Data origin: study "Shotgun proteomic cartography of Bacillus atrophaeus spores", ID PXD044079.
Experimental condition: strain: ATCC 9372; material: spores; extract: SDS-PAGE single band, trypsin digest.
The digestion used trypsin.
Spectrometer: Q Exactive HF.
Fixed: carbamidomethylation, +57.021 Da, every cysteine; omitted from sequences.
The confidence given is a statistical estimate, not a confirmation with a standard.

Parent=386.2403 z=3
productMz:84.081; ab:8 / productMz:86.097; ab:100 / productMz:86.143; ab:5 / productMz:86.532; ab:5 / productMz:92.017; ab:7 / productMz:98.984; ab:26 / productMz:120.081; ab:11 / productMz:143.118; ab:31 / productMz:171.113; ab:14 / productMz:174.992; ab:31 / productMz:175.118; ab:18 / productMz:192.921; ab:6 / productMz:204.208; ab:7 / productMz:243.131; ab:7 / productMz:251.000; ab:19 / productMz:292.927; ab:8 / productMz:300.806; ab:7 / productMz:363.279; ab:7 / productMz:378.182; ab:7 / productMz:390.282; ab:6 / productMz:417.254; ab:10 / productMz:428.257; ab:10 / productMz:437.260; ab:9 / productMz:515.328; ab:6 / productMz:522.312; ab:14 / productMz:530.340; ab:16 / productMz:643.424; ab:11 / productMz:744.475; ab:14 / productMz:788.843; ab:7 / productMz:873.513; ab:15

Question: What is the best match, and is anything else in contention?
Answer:
1. LGIETLLNKR: firm, 99%

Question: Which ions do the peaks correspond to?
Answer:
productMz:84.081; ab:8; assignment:immonium K-17 / productMz:86.097; ab:100; assignment:immonium L/I / productMz:86.143; ab:5; assignment:none / productMz:86.532; ab:5; assignment:none / productMz:92.017; ab:7; assignment:none / productMz:98.984; ab:26; assignment:none / productMz:120.081; ab:11; assignment:none / productMz:143.118; ab:31; assignment:a2 / productMz:171.113; ab:14; assignment:b2 / productMz:174.992; ab:31; assignment:none / productMz:175.118; ab:18; assignment:y1 / productMz:192.921; ab:6; assignment:none / productMz:204.208; ab:7; assignment:none / productMz:243.131; ab:7; assignment:int IE / productMz:251.000; ab:19; assignment:none / productMz:292.927; ab:8; assignment:none / productMz:300.806; ab:7; assignment:none / productMz:363.279; ab:7; assignment:none / productMz:378.182; ab:7; assignment:none / productMz:390.282; ab:6; assignment:none / productMz:417.254; ab:10; assignment:y3 / productMz:428.257; ab:10; assignment:y7-18^2 / productMz:437.260; ab:9; assignment:y7^2 / productMz:515.328; ab:6; assignment:none / productMz:522.312; ab:14; assignment:y9^2 / productMz:530.340; ab:16; assignment:y4 / productMz:643.424; ab:11; assignment:y5 / productMz:744.475; ab:14; assignment:y6 / productMz:788.843; ab:7; assignment:none / productMz:873.513; ab:15; assignment:y7

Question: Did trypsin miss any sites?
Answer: 1 in total, after K9.

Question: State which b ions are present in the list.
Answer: b2.

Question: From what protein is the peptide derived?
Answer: ABC transporter ATP-binding protein (BATR1942_17820, A0ABN3ZEC0), residues 131 to 140.

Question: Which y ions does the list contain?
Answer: y1, y3, y4, y5, y6, y7 and y9.